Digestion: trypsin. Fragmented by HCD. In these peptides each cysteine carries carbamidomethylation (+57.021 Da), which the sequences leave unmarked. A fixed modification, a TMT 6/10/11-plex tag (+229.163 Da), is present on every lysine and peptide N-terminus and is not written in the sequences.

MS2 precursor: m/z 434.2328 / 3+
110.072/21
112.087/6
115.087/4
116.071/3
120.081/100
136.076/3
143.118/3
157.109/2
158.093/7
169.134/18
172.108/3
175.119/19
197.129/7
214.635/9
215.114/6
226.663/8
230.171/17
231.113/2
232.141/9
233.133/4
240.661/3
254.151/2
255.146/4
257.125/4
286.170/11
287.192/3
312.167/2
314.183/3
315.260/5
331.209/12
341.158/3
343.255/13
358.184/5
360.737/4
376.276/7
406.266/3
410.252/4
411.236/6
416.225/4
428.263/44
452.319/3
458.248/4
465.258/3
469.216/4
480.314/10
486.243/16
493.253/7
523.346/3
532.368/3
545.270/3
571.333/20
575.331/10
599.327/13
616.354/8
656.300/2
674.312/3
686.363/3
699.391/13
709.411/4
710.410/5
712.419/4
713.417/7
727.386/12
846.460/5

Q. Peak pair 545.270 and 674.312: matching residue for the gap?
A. The observed gap, 129.042, agrees with the residue mass of glutamate (E), 129.043.

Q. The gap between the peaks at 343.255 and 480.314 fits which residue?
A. The difference is 137.059, which corresponds to histidine (H), residue mass 137.059.

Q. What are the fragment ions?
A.
175.119	y1
416.225	y4
545.270	y5
674.312	y6
343.255	b1
480.314	b2
240.661	b2²⁺
157.109	y1-H2O
158.093	y1-NH3
255.146	y2-NH3
312.167	y3-NH3
656.300	y6-H2O
315.260	a1
452.319	a2
110.072	immonium H
112.087	immonium R-NH3
120.081	immonium F
230.171	whole tag

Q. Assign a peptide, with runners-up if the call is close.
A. LHFEESGPR
Estimated probability: 99%
Alternative assignments: none close

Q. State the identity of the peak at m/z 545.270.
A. m/z: 545.270 | Ion: y5 | Description: the last 5 residues (ESGPR), charge 1+

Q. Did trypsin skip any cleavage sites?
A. No.